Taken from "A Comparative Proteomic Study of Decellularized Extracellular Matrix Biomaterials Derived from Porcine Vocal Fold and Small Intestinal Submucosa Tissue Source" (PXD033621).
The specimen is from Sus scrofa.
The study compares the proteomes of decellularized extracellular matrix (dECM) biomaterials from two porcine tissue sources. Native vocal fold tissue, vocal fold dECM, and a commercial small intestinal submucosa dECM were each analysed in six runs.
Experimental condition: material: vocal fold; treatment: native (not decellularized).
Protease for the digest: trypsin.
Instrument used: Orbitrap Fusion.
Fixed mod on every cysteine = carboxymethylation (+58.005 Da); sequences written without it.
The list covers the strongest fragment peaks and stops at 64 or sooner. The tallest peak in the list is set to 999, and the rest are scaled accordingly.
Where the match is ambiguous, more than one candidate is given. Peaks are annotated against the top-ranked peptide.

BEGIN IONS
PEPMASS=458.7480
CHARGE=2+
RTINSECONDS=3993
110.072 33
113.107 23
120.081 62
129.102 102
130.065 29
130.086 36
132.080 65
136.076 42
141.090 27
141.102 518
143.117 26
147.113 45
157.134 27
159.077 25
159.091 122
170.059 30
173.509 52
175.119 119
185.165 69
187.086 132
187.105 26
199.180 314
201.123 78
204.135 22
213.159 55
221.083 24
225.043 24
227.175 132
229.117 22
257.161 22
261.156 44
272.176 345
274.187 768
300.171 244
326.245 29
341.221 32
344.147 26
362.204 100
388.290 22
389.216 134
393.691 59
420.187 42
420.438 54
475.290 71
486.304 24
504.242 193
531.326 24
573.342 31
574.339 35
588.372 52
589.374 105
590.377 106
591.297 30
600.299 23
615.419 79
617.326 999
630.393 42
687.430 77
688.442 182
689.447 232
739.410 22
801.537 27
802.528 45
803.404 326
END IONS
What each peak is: 617.33 -> y(5)+, 274.19 -> y(2)+, 272.18 -> a(2)+, 803.40 -> y(6)+, 300.17 -> b(2)+, 504.24 -> y(4)+, 389.22 -> y(3)+, 159.09 -> imm. W, 175.12 -> y(1)+, 201.12 -> int(LD-CO), 393.69 -> y(6)-NH3++, 344.15 -> int(LDD), 600.30 -> y(5)-NH3+, 257.16 -> y(2)-NH3+, 229.12 -> int(LD)
Proposed sequence: IWLDDVR
How sure: very strong
Alternative assignments: n/a
Chemical formula: C42H65N11O12
Mass error: +0.0 ppm
Intensity explained: 50%
Neutral mass: 915.481 Da